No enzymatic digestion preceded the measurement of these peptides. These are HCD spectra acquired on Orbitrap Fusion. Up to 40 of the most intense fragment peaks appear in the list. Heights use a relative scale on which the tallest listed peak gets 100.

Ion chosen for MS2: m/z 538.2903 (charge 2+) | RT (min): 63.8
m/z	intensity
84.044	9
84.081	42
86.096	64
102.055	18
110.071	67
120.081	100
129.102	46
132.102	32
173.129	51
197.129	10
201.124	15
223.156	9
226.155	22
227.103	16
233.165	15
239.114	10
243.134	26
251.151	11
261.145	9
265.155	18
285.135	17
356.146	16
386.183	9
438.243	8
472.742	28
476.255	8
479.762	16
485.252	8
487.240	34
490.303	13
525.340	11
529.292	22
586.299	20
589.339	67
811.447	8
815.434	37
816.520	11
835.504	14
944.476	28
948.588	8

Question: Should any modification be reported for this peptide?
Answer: Yep: oxidation on M2.

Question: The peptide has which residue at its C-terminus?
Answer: Leucine or isoleucine, L/I.

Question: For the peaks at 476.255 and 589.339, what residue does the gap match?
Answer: The observed gap, 113.084, agrees with the residue mass of leucine or isoleucine (L/I), 113.084.

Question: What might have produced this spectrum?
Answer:
* KM[+15.9949]LSLPEEL: secure, 99%

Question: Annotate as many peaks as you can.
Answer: 589.339 is b5 | 86.096 is imm(L/I) | 84.081 is imm(K-NH3) | 815.434 is b7 | 487.240 is y4 | 132.102 is y1 | 472.742 is b8 2+ | 944.476 is b8 | 243.134 is y2-H2O | 102.055 is imm(E) | 356.146 is int PEE | 525.340 is b5-CH4SO | 261.145 is y2 | 84.044 is imm(E-H2O) | 476.255 is b4
Likely co-fragmented peptide: SLFHTPKFV [z=2] - 201.124 is b2 | 265.155 is y2 | 485.252 is b4 | 490.303 is y4 | 586.299 is b5 | 811.447 is b7